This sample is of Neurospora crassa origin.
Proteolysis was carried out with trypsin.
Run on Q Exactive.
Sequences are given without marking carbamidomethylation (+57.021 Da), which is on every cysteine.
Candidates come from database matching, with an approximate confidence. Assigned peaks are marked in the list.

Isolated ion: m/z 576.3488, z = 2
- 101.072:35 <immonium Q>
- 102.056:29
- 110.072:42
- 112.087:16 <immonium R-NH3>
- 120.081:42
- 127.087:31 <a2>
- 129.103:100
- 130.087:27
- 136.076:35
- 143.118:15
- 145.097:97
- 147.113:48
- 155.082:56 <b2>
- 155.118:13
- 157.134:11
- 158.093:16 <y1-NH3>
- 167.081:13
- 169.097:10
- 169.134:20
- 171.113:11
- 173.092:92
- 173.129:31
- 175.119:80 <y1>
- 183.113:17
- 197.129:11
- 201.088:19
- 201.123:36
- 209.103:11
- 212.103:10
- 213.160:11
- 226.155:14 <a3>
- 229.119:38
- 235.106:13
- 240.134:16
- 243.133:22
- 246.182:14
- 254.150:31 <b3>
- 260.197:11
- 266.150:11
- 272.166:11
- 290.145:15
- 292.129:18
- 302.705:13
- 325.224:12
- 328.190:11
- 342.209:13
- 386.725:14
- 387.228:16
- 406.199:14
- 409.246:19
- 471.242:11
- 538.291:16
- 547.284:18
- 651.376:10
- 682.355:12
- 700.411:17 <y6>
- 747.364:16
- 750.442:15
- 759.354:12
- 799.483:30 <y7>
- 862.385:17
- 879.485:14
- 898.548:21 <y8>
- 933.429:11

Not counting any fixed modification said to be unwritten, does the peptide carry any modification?
The answer is no.

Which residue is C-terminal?
Arginine, written R.

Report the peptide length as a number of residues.
It contains 11 residues.

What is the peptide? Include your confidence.
GPVVVQNIIGR
Match confidence: 99%
Other contenders: none in contention

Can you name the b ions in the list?
b2 and b3.

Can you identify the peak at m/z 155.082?
You are looking at b2 at m/z 155.082, which corresponds to the first 2 residues (GP), charge 1+.